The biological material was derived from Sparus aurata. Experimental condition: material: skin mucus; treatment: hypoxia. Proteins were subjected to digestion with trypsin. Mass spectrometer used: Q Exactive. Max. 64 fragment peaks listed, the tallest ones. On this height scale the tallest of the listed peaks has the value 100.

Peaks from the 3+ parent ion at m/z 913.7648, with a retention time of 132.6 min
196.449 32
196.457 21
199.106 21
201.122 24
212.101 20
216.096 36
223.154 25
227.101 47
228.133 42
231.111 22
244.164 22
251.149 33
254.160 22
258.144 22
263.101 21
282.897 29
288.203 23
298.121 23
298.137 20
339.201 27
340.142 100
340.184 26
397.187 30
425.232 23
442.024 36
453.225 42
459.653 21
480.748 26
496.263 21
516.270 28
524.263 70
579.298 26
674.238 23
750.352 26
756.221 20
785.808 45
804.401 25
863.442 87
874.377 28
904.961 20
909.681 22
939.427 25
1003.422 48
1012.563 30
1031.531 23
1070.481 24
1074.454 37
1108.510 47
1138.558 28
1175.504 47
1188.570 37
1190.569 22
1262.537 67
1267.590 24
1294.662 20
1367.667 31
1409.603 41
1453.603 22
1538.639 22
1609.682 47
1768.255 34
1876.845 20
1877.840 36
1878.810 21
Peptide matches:
- MAHLAPELPAVAEFSTAETMGHSADR (prob. 0.99)
PTMs: none; Elemental formula: C117H183N33O39S2; Bonds covered: 15 of 25; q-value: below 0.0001; Species: Sparus aurata; Observed mass: 2738.273 Da; Stretches of unproven order: M1-H3, P6-E7, T19-R26
Fragment annotation:
- 874.377: y(8)
- 1003.422: y(9)
- 1074.454: y(10)
- 1175.504: y(11)
- 1262.537: y(12)
- 1409.603: y(13)
- 1538.639: y(14)
- 1609.682: y(15)
- 1876.845: y(18)
- 1108.510: y(21)^2
- 340.142: b(3)
- 453.225: b(4)
- 524.263: b(5)
- 750.352: b(7)
- 863.442: b(8)
- 480.748: b(9)^2
- 1031.531: b(10)
- 516.270: b(10)^2
- 216.096: y(4)-17^2
- 425.232: a(4)
- 199.106: internal PE-28
- 223.154: internal HL-28
- 227.101: internal PE
- 251.149: internal HL
- 298.137: internal APE
- 339.201: internal PAVA
- 340.184: internal PEL
- 1877.840: y(18) M+1